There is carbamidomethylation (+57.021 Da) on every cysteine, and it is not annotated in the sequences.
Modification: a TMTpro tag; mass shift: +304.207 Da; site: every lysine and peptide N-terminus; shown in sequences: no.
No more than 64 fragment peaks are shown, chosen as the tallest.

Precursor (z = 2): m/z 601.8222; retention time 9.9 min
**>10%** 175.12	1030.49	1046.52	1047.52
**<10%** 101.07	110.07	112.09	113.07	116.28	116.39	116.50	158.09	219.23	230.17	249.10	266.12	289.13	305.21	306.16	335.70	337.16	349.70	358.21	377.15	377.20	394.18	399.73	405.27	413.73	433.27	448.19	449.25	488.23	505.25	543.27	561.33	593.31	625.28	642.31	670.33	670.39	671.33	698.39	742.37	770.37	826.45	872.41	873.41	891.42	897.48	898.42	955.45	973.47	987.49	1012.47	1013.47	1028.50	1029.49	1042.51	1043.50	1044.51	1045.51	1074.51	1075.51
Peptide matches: {"QQHQAMR": 0.99}
Modifications: only the fixed ones | Theoretical neutral mass: 1201.6311 Da | Cleavages seen: 6 of 6 | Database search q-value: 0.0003 | Precursor neutral mass: 1201.630 Da
Annotation: 101.07 = immonium Q, 110.07 = immonium H, 112.09 = immonium R-NH3, 158.09 = y1-NH3, 175.12 = y1, 289.13 = y2-NH3, 305.21 = whole tag, 306.16 = y2, 337.16 = internal HQA, 377.20 = y3, 394.18 = internal QHQ, 405.27 = a1, 413.73 = b4 2+, 433.27 = b1, 449.25 = b5 2+, 488.23 = y4-NH3, 505.25 = y4, 561.33 = b2, 593.31 = parent-NH3 2+, 625.28 = y5-NH3, 642.31 = y5, 670.39 = a3, 698.39 = b3, 770.37 = y6, 826.45 = b4, 897.48 = b5

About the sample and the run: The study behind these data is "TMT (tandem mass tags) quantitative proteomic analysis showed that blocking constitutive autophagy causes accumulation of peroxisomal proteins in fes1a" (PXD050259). Origin (species): Arabidopsis thaliana. Experimental condition: material: seedlings; medium: MS solid medium. Proteins were digested with trypsin. The mass spectrometer used was Q Exactive HF, with HCD as the fragmentation method.